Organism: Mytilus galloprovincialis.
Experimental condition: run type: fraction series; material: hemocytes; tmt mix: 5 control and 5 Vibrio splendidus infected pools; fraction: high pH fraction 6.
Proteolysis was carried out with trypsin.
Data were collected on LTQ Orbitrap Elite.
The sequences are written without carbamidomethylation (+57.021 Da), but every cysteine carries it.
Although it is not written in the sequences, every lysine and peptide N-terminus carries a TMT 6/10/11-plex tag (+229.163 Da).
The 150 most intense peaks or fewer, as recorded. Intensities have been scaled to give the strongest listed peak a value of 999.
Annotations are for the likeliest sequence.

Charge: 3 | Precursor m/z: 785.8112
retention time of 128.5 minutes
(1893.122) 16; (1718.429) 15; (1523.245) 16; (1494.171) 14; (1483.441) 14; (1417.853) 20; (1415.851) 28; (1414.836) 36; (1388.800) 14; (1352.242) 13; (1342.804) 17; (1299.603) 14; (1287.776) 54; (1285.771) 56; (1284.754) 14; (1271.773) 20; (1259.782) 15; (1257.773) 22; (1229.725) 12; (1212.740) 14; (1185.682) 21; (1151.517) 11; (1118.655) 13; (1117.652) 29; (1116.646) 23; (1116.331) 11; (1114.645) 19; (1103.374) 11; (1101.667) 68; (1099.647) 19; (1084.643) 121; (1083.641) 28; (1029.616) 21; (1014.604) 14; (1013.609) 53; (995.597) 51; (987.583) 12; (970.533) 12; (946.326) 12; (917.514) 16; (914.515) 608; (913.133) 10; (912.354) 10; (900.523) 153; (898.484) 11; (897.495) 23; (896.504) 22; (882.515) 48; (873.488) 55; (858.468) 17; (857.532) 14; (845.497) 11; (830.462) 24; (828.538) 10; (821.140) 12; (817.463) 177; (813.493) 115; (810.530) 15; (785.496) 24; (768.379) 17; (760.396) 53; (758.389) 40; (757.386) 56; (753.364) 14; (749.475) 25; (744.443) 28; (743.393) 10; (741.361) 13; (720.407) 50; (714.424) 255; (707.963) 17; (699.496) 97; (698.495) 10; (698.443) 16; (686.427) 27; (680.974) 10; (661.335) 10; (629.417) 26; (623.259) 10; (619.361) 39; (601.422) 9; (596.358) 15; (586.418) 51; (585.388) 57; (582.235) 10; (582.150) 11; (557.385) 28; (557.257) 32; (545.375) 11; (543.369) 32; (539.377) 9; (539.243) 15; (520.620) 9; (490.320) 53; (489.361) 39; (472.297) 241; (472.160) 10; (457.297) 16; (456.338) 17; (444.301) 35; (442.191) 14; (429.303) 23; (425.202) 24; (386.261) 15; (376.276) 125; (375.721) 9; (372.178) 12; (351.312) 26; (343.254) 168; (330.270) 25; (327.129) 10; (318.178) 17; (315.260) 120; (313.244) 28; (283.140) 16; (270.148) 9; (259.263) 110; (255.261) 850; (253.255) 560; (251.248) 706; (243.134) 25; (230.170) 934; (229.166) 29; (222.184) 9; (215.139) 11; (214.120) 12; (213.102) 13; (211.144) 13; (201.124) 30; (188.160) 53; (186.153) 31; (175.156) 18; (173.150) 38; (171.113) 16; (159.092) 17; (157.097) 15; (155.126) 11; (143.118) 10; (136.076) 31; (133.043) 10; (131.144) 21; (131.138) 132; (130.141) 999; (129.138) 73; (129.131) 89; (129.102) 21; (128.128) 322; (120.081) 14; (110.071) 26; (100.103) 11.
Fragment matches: reporter ion (128.128), reporter ion (129.131), reporter ion (129.138), reporter ion (130.141), reporter ion (131.138), reporter ion (131.144), cleaved tag (230.170), a1 (315.260), b1 (343.254), internal EIE (372.178), y1 (376.276), internal PPTE (425.202), internal PTEN (442.191), a2 (444.301), b2 (472.297), y2 (490.320), internal PPTEN (539.243), a3 (557.385), y3 (619.361), internal SLAK (629.417), a4 (686.427), b4 (714.424), y4 (720.407), a5 (785.496), b5 (813.493), y5 (817.463), b6-H2O (882.515), y6-H2O (896.504), y6-NH3 (897.495), b6 (900.523), y6 (914.515), b7-H2O (995.597), b7 (1013.609), b7 13C (1014.604), b8 (1084.643), y7 (1271.773), y8 (1342.804)
First choice: LEIEVSLAKPPTENK
Probability: 0.99
Mods: only the fixed ones; Formula: C98[13C]12H186N21[15N]3O31; Calculated mass: 2354.4029 Da; Bond coverage: 13 of 14; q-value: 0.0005; Protein: Heterogeneous nuclear ribonucleoprotein R (MGAL_10B033442, A0A8B6EPK5); Protein positions: 395-409; Order not shown by the fragments: I3-E4